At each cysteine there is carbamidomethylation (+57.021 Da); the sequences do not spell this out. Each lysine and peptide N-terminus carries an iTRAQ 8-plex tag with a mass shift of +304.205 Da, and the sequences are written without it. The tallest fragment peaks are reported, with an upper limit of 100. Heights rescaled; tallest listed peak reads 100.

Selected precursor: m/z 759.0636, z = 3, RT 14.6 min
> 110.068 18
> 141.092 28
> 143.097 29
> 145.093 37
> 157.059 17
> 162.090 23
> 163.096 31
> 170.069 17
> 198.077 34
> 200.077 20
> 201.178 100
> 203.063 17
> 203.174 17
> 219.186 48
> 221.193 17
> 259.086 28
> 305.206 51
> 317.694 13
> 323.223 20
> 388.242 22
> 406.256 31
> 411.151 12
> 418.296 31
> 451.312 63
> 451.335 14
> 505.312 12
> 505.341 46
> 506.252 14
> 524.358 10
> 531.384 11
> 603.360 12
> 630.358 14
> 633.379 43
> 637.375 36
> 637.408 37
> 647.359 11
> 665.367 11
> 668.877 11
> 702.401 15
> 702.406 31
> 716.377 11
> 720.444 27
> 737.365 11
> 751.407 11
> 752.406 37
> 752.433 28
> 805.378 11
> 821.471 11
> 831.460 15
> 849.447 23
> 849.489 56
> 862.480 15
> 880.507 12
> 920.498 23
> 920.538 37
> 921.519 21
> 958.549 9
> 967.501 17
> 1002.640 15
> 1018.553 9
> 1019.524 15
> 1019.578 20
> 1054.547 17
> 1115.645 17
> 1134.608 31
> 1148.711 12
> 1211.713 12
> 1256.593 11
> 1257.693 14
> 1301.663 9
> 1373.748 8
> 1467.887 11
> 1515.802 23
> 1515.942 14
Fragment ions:
ion	m/z
y(1) +K	451.312
y(2) +W	637.408
y(3) +D	752.433
y(5) +SQ	967.501
y(6) +S	1054.547
y(8) +DS	1256.593
b(1) +T	406.256
b(3) +VQ	633.379
b(5) +SE	849.447
b(6) +A	920.498
b(7) +V	1019.578
b(8) +D	1134.608
y(4)-H2O	862.480
b(4)-H2O	702.406
b(5)-H2O	831.460
Assignment: TVQSEAVDSSSQDWK
How sure: 99%
Calculated mass: 2274.1589 Da | Precursor mass error: +4.4 ppm | Source protein: RNA helicase (Ahy_B04g071986, A0A444ZM60) | Residues: 93-107 | Taxon: Arachis hypogaea | Neutral mass: 2274.169 Da

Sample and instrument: Material from Arachis hypogaea was analysed. Experimental condition: run type: fraction series; material: shell; extract: high-pH reversed-phase peptide fraction; itraq channels: mixed treatment conditions. The peptides result from digestion with trypsin. Acquisition instrument: TripleTOF 5600.